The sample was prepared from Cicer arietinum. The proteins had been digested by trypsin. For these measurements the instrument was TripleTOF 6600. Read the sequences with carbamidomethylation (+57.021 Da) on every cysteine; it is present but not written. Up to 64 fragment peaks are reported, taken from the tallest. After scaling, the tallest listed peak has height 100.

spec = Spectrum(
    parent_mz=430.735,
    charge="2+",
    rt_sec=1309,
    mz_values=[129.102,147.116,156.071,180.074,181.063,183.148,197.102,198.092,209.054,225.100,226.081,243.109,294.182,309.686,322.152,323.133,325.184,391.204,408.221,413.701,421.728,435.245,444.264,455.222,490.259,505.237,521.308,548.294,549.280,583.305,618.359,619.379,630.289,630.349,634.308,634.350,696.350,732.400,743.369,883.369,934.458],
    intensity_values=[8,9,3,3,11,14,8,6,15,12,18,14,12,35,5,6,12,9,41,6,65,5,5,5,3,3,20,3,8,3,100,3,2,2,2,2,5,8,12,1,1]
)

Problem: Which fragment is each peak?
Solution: 294.18 -> y2 +FK, 408.22 -> y3 +N, 521.31 -> y4 +I, 618.36 -> y5 +P, 309.69 -> y5++, 732.40 -> y6 +N, 243.11 -> b2 +QN, 129.10 -> y1-H2O, 391.20 -> y3-NH3, 225.10 -> b2-H2O, 226.08 -> b2-NH3, 322.15 -> b3-H2O, 323.13 -> b3-NH3, 549.28 -> b5-H2O, 696.35 -> b6-H2O, 421.73 -> prec-H2O++, 325.18 -> int. NPI

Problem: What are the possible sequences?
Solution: QNPINFK
Assignment confidence: 99%

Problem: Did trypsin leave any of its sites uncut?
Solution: Missed sites: 0.